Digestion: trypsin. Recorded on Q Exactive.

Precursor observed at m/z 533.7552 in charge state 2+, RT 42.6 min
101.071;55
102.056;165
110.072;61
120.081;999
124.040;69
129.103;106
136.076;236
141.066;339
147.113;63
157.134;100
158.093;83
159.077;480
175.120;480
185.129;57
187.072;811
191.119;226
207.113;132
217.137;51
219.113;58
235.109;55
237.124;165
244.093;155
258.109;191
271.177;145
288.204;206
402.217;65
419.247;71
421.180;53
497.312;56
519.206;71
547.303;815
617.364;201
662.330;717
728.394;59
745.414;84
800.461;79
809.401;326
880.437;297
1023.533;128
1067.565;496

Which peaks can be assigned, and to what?
175.120 → y_1
288.204 → y_2
419.247 → y_3
547.303 → y_5
662.330 → y_6
809.401 → y_7
880.437 → y_8
187.072 → b_2
258.109 → b_3
158.093 → y_1-NH3
271.177 → y_2-NH3
402.217 → y_3-NH3
159.077 → a_2
191.119 → int(AF-CO)
219.113 → int(AF)
244.093 → int(DGA)
102.056 → immonium E
120.081 → immonium F

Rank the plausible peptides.
  GEAFDGAMIR - 99%

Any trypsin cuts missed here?
No missed sites.

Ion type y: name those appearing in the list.
y1, y2, y3, y5, y6, y7 and y8.

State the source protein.
Flagellar biosynthesis protein FlhA (flhA, A0AA87TEL3, Treponema medium), residues 88 to 97.

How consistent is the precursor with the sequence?
The theoretical value, m/z 533.7529, yields a relative error of +4.2 ppm.